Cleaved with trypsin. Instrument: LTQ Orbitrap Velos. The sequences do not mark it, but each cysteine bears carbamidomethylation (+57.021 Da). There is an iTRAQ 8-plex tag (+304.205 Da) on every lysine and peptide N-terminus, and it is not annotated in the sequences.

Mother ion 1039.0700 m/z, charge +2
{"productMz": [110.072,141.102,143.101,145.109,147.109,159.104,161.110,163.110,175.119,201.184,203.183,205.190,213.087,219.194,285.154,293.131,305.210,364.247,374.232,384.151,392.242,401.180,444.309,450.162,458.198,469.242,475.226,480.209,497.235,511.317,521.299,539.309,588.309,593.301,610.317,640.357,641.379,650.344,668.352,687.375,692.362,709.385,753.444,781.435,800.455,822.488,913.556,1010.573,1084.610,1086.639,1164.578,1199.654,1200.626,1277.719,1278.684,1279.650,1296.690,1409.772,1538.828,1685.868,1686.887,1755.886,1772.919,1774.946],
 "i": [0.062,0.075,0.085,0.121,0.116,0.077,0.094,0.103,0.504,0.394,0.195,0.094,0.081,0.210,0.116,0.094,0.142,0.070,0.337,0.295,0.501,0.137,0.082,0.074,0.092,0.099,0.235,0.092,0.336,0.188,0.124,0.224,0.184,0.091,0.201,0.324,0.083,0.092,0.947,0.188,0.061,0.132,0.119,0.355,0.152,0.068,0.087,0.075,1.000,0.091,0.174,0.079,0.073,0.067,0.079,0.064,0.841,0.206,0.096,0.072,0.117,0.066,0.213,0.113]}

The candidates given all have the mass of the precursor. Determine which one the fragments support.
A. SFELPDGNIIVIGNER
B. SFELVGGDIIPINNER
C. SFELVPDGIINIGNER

Answer: A
Ion types: b and y; matched: 17 for A, 9 for B and 11 for C.

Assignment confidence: confident
Assigned peaks: y1 (175.119); y4 (475.226); y5 (588.309); y6 (687.375); y7 (800.455); y8 (913.556); y10 (1084.610); y11 (1199.654); y12 (1296.690); y13 (1409.772); y14 (1538.828); y15 (1685.868); b1 (392.242); b2 (539.309); b3 (668.352); b4 (781.435); b8 (1164.578); y3-17 (401.180); y4-17 (458.198); y9-17 (1010.573); y12-18 (1278.684); y12-17 (1279.650); b2-18 (521.299); b3-18 (650.344); a1 (364.247); a2 (511.317); a3 (640.357); a4 (753.444); PD internal (213.087); GNI internal (285.154); PDGN internal (384.151); PDGNI internal (497.235); PDGNII internal (610.317); tag ion (305.210)